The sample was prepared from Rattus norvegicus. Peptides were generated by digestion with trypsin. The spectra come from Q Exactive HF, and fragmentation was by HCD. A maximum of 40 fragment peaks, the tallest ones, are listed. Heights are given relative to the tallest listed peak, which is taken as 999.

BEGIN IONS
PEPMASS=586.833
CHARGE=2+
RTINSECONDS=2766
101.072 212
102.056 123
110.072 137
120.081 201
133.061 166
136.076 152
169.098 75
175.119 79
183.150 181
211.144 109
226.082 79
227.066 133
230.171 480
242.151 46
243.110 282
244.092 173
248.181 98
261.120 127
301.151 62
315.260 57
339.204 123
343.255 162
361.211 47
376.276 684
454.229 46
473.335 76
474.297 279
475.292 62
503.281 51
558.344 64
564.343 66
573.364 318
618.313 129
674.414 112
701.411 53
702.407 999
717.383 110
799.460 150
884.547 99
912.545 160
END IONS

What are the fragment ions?
y1 +N: 133.06
y2 +Q: 261.12
b1 +(+229.16)-L: 343.26
b2 +M: 474.30
b3 +V: 573.36
b4 +E: 702.41
b5 +P: 799.46
b6 +L: 912.55
y2-H2O: 243.11
y2-NH3: 244.09
y4-NH3: 454.23
a1: 315.26
a4: 674.41
a6: 884.55
PLQ internal: 339.20
imm Q: 101.07
imm E: 102.06
tag ion: 230.17

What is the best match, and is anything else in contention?
(+229.16)-LMVEPLQN 0.99

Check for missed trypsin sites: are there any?
The peptide contains none.

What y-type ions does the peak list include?
y1 and y2.